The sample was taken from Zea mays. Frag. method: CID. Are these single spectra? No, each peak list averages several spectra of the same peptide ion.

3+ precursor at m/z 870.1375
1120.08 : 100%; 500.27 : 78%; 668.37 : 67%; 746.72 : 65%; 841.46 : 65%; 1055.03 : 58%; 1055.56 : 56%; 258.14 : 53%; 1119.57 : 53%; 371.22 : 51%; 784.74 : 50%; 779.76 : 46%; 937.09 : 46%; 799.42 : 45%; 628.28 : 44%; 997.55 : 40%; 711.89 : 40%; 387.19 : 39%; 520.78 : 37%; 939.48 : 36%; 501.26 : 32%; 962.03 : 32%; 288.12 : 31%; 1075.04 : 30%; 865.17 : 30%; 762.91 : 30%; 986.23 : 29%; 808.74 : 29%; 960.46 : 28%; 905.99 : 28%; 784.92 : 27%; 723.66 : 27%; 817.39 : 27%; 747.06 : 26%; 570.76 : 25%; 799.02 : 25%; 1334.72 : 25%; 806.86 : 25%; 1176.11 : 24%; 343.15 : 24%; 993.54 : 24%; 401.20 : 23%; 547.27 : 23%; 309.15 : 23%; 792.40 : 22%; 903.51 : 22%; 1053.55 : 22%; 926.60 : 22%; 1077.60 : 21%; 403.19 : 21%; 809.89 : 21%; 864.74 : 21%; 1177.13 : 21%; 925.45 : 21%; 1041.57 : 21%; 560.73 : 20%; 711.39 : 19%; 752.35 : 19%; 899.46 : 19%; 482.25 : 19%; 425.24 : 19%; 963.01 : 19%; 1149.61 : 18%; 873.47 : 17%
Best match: SVAIEN(deam)ALQLFSPALAIVDEHLTR (confidence 90%)
PTMs: deamidation on N6
Formula: C117H190N30O37
Monoisotopic mass: 2607.3908 Da
Matched intensity: 36%
From protein: Methionine S-methyltransferase (MMT1, Q8W519)
Protein positions: 464-487
Protein's organism: Zea mays
Order taken from the database: S1-A3, P13-L15, A16-R24
Ion assignments:
y9 1053.55
y12 1334.72
y13²⁺ 711.39
y14²⁺ 784.92
y15²⁺ 841.46
y17²⁺ 962.03
y18²⁺ 997.55
y19²⁺ 1055.03
y20²⁺ 1119.57
y21²⁺ 1176.11
b3 258.14
b4 371.22
b5 500.27
b8 799.42
y6-H2O 752.35
y10-NH3 1149.61
b5-H2O 482.25
int. FSPA 403.19
y20²⁺ M+1 1120.08